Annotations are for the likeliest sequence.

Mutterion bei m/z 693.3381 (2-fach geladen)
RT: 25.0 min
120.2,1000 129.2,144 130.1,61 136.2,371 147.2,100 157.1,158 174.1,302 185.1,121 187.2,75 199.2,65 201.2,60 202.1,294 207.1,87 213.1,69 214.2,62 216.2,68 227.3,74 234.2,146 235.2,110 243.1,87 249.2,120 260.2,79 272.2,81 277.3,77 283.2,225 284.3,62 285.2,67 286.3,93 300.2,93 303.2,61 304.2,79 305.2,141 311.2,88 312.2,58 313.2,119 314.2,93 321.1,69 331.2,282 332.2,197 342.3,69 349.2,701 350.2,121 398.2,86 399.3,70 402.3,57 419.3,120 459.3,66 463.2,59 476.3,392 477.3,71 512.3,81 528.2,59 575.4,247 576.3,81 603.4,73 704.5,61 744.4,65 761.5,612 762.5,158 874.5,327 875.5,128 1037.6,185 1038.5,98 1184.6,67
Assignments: 147.2 -> y1 +K; 234.2 -> y2 +S; 305.2 -> y3 +A; 419.3 -> y4 +N; 476.3 -> y5 +G; 575.4 -> y6 +V; 704.5 -> y7 +E; 761.5 -> y8 +G; 874.5 -> y9 +L; 1037.6 -> y10 +Y; 1184.6 -> y11 +F; 202.1 -> b2 +NS; 349.2 -> b3 +F; 512.3 -> b4 +Y; 129.2 -> y1-H2O; 216.2 -> y2-H2O; 402.3 -> y4-NH3; 459.3 -> y5-NH3; 744.4 -> y8-NH3; 185.1 -> b2-NH3; 331.2 -> b3-H2O; 174.1 -> a2; 321.1 -> a3; 120.2 -> Imm-F; 136.2 -> Imm-Y; 350.2 -> b3 13C; 477.3 -> y5 13C; 576.3 -> y6 13C; 762.5 -> y8 13C; 875.5 -> y9 13C; 1038.5 -> y10 13C
Peptide: NSFYLGEVGNASK (99%)
Modified residues: none | Molecular formula: C61H92N16O21 | Monoisotopic mass: 1384.6623 Da | Bonds covered: 11 of 12 | Residues whose order the peaks leave open: N1-S2

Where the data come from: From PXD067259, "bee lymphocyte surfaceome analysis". The sample was taken from Apis mellifera. The study maps the cell surface proteome (surfaceome) of honey bee hemocytes to catalogue proteins that mediate immune cell interactions. Hemocytes were shaved with trypsin to release surface peptides, which were analysed by shotgun proteomics alongside transcriptomics. The proteins were cleaved with trypsin. Acquisition: HCD on Orbitrap Exploris 240. Low-resolution MS/MS; allow 0.5 m/z on fragment masses.